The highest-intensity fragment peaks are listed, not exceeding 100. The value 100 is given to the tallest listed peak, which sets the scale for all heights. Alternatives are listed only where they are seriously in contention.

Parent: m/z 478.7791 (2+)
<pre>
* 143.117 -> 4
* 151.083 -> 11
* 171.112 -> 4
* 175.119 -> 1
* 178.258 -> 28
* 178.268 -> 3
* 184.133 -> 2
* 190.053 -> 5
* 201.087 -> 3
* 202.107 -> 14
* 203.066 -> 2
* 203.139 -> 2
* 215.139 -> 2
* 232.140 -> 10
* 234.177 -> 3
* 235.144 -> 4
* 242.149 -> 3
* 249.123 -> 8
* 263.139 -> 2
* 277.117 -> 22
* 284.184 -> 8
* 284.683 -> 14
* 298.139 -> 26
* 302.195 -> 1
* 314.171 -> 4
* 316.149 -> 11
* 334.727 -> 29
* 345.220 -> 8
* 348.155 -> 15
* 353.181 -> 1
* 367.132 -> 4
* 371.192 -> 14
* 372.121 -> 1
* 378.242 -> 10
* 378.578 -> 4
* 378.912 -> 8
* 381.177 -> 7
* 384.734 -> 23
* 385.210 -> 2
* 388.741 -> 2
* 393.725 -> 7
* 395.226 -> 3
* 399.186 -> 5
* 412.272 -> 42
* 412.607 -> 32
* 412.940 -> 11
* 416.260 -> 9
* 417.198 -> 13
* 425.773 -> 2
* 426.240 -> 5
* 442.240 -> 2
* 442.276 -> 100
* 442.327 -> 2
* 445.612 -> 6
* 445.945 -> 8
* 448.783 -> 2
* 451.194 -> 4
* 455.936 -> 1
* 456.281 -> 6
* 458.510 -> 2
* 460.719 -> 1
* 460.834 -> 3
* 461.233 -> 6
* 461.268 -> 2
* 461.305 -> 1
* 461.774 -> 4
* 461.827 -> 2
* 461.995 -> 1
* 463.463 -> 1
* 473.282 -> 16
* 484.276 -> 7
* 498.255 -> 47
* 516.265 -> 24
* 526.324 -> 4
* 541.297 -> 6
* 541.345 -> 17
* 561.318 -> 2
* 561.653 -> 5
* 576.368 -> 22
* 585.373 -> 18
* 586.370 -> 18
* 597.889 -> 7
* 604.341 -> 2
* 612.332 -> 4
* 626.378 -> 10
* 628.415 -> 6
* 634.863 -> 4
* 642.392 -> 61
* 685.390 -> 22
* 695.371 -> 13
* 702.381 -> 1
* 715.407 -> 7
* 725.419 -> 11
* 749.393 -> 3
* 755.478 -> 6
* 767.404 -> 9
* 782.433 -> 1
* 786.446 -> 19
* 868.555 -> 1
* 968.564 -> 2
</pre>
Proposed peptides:
1) AVAEIGALGR, firm, 99%
Modifications: none
Matched intensity: 16%
Protein match: Zinc finger and BTB domain-containing protein 4 (ZBTB4, Q9P1Z0)
Observed mass: 955.544 Da
Stretches of unproven order: A1-V2
Interpreted peaks: 143.117 = a(2), 171.112 = b(2), 175.119 = y(1), 232.140 = y(2), 242.149 = b(3), 345.220 = y(3), 353.181 = b(4)-H2O, 371.192 = b(4), 385.210 = y(8)-NH3++, 393.725 = y(8)++, 416.260 = y(4), 456.281 = a(5), 473.282 = y(5), 484.276 = b(5), 541.297 = b(6), 586.370 = y(6), 612.332 = b(7), 715.407 = y(7), 725.419 = b(8), 782.433 = b(9), 786.446 = y(8)
Probable second peptide in the scan: DSITVPVAR (2+), giving 203.066 = b(2), 316.149 = b(3), 417.198 = b(4), 442.276 = y(4), 516.265 = b(5), 541.345 = y(5), 642.392 = y(6), 755.478 = y(7)

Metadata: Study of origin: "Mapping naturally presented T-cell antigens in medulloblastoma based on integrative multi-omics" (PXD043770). Source species: Homo sapiens. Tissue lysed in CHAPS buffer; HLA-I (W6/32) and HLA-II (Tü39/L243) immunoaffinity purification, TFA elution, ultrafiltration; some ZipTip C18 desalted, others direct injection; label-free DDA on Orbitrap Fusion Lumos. Sample conditions: material: brain tumor tissue; clinical group: medulloblastoma; extract: HLA class I immunoprecipitation (W6/32). No protease digestion was performed before the peptides were measured. Fragmentation: CID; instrument: Orbitrap Fusion Lumos.